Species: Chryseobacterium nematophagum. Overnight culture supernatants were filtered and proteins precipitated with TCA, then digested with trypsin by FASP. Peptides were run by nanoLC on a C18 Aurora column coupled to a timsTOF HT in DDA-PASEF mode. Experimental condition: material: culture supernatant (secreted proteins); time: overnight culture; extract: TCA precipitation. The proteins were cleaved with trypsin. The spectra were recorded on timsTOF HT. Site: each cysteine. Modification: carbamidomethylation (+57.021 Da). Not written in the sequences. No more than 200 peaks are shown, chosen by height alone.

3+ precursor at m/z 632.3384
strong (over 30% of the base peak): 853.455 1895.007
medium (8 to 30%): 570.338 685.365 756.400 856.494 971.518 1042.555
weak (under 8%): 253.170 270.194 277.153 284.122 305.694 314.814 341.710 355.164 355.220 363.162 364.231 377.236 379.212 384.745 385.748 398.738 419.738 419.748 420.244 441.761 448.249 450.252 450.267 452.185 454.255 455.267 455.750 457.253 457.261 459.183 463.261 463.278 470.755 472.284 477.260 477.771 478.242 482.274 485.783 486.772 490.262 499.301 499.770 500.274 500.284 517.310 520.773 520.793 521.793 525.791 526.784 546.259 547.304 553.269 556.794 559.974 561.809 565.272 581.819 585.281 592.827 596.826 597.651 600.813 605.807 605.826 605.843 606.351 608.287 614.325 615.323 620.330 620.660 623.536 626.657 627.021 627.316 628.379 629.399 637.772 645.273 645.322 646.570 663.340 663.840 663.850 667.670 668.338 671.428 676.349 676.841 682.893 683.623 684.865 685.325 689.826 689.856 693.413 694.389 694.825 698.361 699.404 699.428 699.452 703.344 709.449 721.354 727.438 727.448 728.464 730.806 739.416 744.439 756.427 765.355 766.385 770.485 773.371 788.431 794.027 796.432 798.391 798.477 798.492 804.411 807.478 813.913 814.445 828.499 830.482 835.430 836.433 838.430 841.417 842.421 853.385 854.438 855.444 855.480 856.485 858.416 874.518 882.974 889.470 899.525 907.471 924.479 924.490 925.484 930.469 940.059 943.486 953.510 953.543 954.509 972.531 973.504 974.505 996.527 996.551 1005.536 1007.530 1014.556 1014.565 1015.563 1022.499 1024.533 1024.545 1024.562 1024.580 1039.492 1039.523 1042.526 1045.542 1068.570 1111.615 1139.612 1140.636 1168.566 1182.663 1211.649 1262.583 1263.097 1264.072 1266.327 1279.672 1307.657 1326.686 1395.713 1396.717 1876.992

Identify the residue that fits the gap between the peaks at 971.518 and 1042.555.
A residue mass of 71.037, that of alanine (A), matches the observed gap of 71.037.

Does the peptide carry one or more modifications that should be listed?
Yes; deamidation on N8.

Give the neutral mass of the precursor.
1893.993 Da, found by subtracting 1.00728 from the m/z and multiplying the difference by 3.

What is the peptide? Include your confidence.
IRTEKVEN(+0.98)APADAPNIR
Certainty: near certain
Next best: none in contention

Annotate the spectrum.
1895.007: p+
853.455: y8+
1042.555: b9+
756.400: y7+
971.518: b8+
685.365: y6+
570.338: y5+
924.490: y9+
628.379: b5+
499.301: y4+
1139.612: b10+
663.340: b12++
727.448: b6+
500.284: b4+
1395.713: y13+
1039.523: y10+
1396.717: y13+ 13C
856.485: b7+
663.840: b12++ 13C
953.510: b8-H2O+
699.452: a6+
1014.556: a9+
828.499: a7+
1024.545: b9-H2O+
605.826: b11++
698.361: y13++
954.509: b8-H2O+ 13C
1111.615: a10+
1168.566: y11+
1307.657: b12-H2O+
355.220: b6-H2O++
836.433: y8-NH3+
477.260: b8-H2O++
355.164: internal N(+0.98)APA
482.274: b4-H2O+
364.231: b6++
419.748: b7-H2O++
1015.563: a9+ 13C
804.411: b15++
596.826: b11-H2O++
668.338: y6-NH3+
689.856: b13-H2O++
253.170: b2-NH3+
626.657: p-NH3+++
907.471: y9-NH3+
1022.499: y10-NH3+
270.194: b2+

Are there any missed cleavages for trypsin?
2 altogether: after R2 and K5.